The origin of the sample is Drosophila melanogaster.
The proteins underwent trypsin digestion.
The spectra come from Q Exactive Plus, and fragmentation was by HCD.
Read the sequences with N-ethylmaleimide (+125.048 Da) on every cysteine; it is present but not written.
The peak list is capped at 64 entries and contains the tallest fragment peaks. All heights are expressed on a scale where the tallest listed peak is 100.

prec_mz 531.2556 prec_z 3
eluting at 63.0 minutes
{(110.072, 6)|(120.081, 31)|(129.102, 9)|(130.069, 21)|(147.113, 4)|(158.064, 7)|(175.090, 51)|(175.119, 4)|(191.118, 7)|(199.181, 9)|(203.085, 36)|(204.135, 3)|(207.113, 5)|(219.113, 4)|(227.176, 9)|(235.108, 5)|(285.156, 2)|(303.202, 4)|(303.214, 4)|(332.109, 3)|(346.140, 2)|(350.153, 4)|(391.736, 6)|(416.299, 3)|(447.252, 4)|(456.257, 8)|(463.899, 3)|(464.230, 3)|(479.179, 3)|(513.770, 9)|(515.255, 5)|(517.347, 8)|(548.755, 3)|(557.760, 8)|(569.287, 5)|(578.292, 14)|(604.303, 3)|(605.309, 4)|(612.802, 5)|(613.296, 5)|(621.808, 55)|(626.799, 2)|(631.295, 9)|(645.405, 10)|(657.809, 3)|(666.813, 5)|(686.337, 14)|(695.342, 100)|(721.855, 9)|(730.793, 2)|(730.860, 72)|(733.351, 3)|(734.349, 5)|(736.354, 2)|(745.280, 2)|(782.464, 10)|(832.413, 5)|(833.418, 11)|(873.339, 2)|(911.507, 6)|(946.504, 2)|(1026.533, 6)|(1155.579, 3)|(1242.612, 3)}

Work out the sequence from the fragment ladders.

Precursor neutral mass is 1590.745 Da (m/z 531.2556, charge state 3+).

In the y series, reading runs from the C-terminus and begins at water plus a proton (19.018):
y1 147.113: +128.095 = K
y2 303.214: +156.101 = R
y3 416.299: +113.085 = L/I
y4 517.347: +101.048 = T
y5 645.405: +128.058 = Q
y6 782.464: +137.059 = H
y7 911.507: +129.043 = E
y8 1026.533: +115.026 = D
y9 1155.579: +129.046 = E
y10 1242.612: +87.033 = S
Difference between MH+ and the last y ion: 349.14 = a gap that may be W + Y (this step gives no order)

The b ladder begins at 1.007 (a proton) and is read from the N-terminus:
b2 203.085: +202.078 = a gap that may be A + M, or D + S, or T + T (this step gives no order)
b3 350.153: +147.068 = F

Partial sequence: [202.078 Da]FSEDEHQTLRK. Any L could be I.

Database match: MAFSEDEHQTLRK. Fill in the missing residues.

Gap 202.078 -> MA (202.078)
Peptide mass: 1590.746 Da (calculated).

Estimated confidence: 99%
Explained peaks: y_11 2+ 695.342; y_12 2+ 730.860; y_10 2+ 621.808; a_2 175.090; b_2 203.085; imm. F 120.081; y_11-H2O 2+ 686.337; y_9 2+ 578.292; y_5 645.405; y_6 782.464; y_8 2+ 513.770; y_12-H2O 2+ 721.855; y_1-H2O 129.102; y_4 517.347; y_7 2+ 456.257; internal AF-CO 191.118; y_8 1026.533; y_6 2+ 391.736; y_7 911.507; imm. H 110.072; y_9-H2O 2+ 569.287; internal FS 235.108; y_10-H2O 2+ 612.802; internal FS-CO 207.113; y_10-NH3 2+ 613.296; y_7-H2O 2+ 447.252; internal AF 219.113; b_3 350.153; y_1 147.113; y_2 303.214; y_3 416.299; y_11 3+ isotope 464.230; internal SED 332.109; y_10 1242.612; y_9 1155.579; y_11 3+ 463.899; internal FSED 479.179